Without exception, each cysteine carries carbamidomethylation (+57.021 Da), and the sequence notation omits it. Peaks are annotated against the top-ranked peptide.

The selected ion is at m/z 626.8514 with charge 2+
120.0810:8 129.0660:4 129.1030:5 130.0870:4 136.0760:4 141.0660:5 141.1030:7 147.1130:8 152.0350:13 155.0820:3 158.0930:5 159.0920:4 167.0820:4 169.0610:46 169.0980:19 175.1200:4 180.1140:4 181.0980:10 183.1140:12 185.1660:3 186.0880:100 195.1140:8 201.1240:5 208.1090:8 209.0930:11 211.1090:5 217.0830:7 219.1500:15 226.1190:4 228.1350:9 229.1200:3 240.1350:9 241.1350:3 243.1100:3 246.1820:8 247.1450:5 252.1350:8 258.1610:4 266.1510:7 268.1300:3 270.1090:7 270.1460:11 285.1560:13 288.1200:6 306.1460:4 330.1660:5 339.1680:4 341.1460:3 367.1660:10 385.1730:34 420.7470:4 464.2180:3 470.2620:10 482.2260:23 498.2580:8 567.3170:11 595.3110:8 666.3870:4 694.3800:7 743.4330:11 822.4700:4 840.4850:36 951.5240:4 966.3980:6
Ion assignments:
m/z 129.1030: y1-H2O
m/z 130.0870: y1-NH3
m/z 147.1130: y1
m/z 158.0930: a2
m/z 169.0610: b2-NH3
m/z 186.0880: b2
m/z 246.1820: y2
m/z 252.1350: internal-PAT-H2O
m/z 266.1510: internal-PPA
m/z 268.1300: b3-NH3
m/z 270.1090: internal-ATD-H2O
m/z 270.1460: internal-PAT
m/z 285.1560: b3
m/z 288.1200: internal-ATD
m/z 330.1660: internal-TDL
m/z 385.1730: internal-PATD
m/z 420.7470: y8++
m/z 482.2260: internal-PPATD
m/z 498.2580: internal-PATDL
m/z 595.3110: internal-PPATDL
m/z 743.4330: y7
m/z 822.4700: y8-H2O
m/z 840.4850: y8
m/z 951.5240: y9-NH3
Top candidate: GQVQPPATDLVK
P(correct): 99%
Could also be: none
Explained intensity: 58%
Cleavages seen: 6 of 11
Taxon: Mytilus galloprovincialis
Residues whose order the peaks leave open: G1-Q2, P6-L10

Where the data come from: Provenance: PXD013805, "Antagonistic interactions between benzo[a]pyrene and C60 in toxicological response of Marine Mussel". Biological source: Mytilus galloprovincialis. The sample: material: digestive gland. Proteolysis: trypsin. Analysis was carried out on LTQ Orbitrap Velos.